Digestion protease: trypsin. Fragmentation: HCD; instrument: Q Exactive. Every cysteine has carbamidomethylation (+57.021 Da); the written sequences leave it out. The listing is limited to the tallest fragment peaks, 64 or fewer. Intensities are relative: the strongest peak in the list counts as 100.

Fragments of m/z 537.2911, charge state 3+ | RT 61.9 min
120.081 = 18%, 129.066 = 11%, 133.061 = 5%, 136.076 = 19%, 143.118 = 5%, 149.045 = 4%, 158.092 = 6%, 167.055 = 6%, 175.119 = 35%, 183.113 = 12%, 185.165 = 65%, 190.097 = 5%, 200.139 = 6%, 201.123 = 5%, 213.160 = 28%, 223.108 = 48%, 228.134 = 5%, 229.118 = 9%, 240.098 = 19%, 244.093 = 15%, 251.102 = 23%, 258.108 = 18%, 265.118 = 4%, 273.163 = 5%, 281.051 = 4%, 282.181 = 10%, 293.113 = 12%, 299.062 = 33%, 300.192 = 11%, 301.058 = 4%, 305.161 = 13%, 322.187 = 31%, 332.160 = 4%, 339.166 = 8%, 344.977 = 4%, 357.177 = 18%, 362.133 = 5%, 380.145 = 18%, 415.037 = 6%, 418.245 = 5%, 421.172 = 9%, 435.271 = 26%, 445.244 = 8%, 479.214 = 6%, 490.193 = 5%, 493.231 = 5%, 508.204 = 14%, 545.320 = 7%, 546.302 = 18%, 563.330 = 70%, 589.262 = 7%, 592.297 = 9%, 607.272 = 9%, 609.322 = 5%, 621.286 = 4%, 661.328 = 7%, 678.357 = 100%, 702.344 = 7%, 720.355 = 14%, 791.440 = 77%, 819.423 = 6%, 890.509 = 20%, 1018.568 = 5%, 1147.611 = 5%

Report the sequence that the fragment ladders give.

The precursor is at m/z 537.2911, its charge is 3+, and its neutral mass is 1608.851 Da.

The y series goes from the C-terminus, and its starting value is water plus a proton (19.018):
y1 175.119: +156.101 = R
y2 322.187: +147.068 = F
y3 435.271: +113.084 = L/I
y4 563.330: +128.059 = Q
y5 678.357: +115.027 = D
y6 791.440: +113.083 = L/I
y7 890.509: +99.069 = V
y8 1018.568: +128.059 = Q
y9 1147.611: +129.043 = E
How far from the last y ion to MH+? 462.25 = an unresolved gap

b ladder, starting at 1.007 for a proton, read from the N-terminus:
b2 213.160: +212.153 = possibly L/I + V
b3 300.192: +87.032 = S
b5 592.297: +292.105 = possibly E + Y
b6 720.355: +128.058 = Q
b7 819.423: +99.068 = V

Between the cleavages of b 300.192 and y 1147.611, by the precursor mass: 163.06 = Y

Result: <gap 212.153>SYEQVLDQLFR, incomplete where a mass is shown. Mass does not tell L from I, so L stands for either.

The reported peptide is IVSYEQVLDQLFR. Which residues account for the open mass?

- IV: calculated 212.152, observed 212.153
Its calculated mass is 1608.851 Da, and the precursor gives 1608.851.

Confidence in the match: 0.99
Peak annotations:
ion	m/z
immonium F	120.081
immonium Y	136.076
y1-NH3	158.092
y1	175.119
a2	185.165
internal QV-CO	200.139
internal LD-CO	201.123
b2	213.160
internal SY-CO	223.108
internal QV	228.134
internal LD	229.118
internal EQ-H2O	240.098
internal DQ	244.093
internal SY	251.102
internal EQ	258.108
internal YE-CO	265.118
b3-H2O	282.181
internal YE	293.113
b3	300.192
y2-NH3	305.161
y2	322.187
internal EQV-H2O	339.166
internal EQV	357.177
internal SYE-H2O	362.133
internal SYE	380.145
y3-NH3	418.245
internal YEQ	421.172
y3	435.271
b4-H2O	445.244
internal VSYE	479.214
internal SYEQ	508.204
y4-H2O	545.320
y4-NH3	546.302
y4	563.330
b5	592.297
y5-NH3	661.328
y5	678.357
b6-H2O	702.344
b6	720.355
y6	791.440
b7	819.423
y7	890.509
y8	1018.568
y9	1147.611